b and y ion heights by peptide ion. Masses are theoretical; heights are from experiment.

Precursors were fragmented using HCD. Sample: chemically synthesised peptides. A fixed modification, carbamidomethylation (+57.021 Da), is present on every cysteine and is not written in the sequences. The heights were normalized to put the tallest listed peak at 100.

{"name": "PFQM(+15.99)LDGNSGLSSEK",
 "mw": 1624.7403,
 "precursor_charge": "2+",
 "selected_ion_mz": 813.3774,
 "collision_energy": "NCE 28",
 "Mz": [147.113, 245.128, 363.187, 373.187, 450.219, 633.307, 691.317, 707.357, 748.333, 764.851, 805.355, 878.421, 993.448, 1106.532, 1253.568],
 "I": [55, 45, 26, 71, 48, 26, 50, 37, 26, 34, 57, 100, 81, 48, 39],
 "ann": ["y1", "b2", "y3", "b3", "y4", "b5", "y13++", "y7", "b6", "y14++", "b7", "y9", "y10", "y11", "y12"]}

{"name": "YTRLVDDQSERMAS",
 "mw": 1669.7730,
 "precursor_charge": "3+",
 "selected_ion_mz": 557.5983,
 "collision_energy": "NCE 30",
 "Mz": [106.050, 177.087, 265.118, 267.655, 317.190, 340.655, 374.703, 404.685, 421.219, 432.217, 464.229, 496.246, 534.303, 539.762, 593.271, 633.372, 680.303, 682.334, 703.838, 747.854, 748.399, 754.362, 783.372, 808.362, 863.426, 923.389, 991.484, 1038.416],
 "I": [34, 10, 7, 2, 6, 5, 10, 3, 10, 22, 14, 4, 14, 3, 36, 28, 100, 57, 9, 27, 45, 14, 35, 6, 44, 3, 6, 5],
 "ann": ["y1", "y2", "b2", "b4++", "b5++", "y6++", "b6++", "y7++", "b3", "b7++", "y4", "b8++", "b4", "b9++", "y5", "b5", "y6", "b11++", "y12++", "b12++", "b6", "y13++", "b13++", "y7", "b7", "y8", "b8", "y9"]}

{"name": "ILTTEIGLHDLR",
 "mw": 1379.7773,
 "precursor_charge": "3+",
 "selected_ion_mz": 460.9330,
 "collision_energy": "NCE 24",
 "Mz": [175.119, 227.175, 270.648, 288.203, 327.190, 328.223, 355.701, 403.230, 412.243, 476.764, 527.288, 540.289, 547.298, 558.313, 577.812, 634.354, 653.373, 710.394, 823.478, 952.521, 1053.569],
 "I": [1, 18, 1, 17, 1, 2, 2, 3, 6, 8, 15, 8, 1, 1, 100, 25, 3, 17, 6, 5, 1],
 "ann": ["y1", "b2", "y4++", "y2", "y5++", "b3", "y6++", "y3", "y7++", "y8++", "y9++", "y4", "b10++", "b5", "y10++", "y11++", "y5", "y6", "y7", "y8", "y9"]}